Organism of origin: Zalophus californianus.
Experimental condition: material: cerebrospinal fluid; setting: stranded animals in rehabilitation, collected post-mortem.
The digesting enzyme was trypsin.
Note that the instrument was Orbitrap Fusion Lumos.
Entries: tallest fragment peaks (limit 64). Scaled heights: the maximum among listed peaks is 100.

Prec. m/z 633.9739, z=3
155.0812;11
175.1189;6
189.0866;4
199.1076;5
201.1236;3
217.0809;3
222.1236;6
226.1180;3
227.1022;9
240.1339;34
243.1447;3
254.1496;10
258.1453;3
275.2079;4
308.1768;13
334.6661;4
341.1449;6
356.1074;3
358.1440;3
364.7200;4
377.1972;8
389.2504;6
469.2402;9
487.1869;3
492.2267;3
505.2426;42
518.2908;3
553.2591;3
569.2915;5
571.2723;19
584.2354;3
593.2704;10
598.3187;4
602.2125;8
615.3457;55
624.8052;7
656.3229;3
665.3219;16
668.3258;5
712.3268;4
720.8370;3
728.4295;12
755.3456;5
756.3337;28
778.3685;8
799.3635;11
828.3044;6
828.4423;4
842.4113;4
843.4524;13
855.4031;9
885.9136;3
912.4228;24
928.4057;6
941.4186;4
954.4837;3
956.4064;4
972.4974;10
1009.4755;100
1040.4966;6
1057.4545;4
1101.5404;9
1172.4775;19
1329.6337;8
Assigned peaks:
615.35 → y5
756.33 → b13^2+
1172.48 → b10
571.27 → b5
665.32 → y11^2+
308.18 → y5^2+
843.45 → y7
728.43 → y6
799.36 → b7
972.50 → y8
1101.54 → y9
227.10 → internal-PE
469.24 → internal-PENK
1329.63 → y11
602.21 → internal-PMEED
778.37 → y13^2+
389.25 → y3
928.41 → b8
341.14 → internal-PEN
199.11 → internal-PE-CO
668.33 → b6
189.09 → a2
334.67 → b6^2+
1057.45 → b9
842.41 → y14^2+
275.21 → y2
364.72 → y6^2+
598.32 → y5-NH3
358.14 → internal-EPM
518.29 → y4
584.24 → internal-PEPME
217.08 → b2
720.84 → y12-H2O^2+
954.48 → y8-H2O
243.14 → internal-NK
553.26 → b5-H2O
487.19 → internal-EPME
Peptide matches:
  DTKPEPMEEDLPENKK	confident
Mods: none
Calculated monoisotopic mass: 1898.8932 Da
Share of listed intensity explained: 50%
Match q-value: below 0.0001
Source protein: Stress-induced-phosphoprotein 1 (STIP1, A0A6J2BX32)
Taxon: Zalophus californianus
Neutral mass: 1898.900 Da
Order not fixed by the main ion series: D1-T2, P4-E5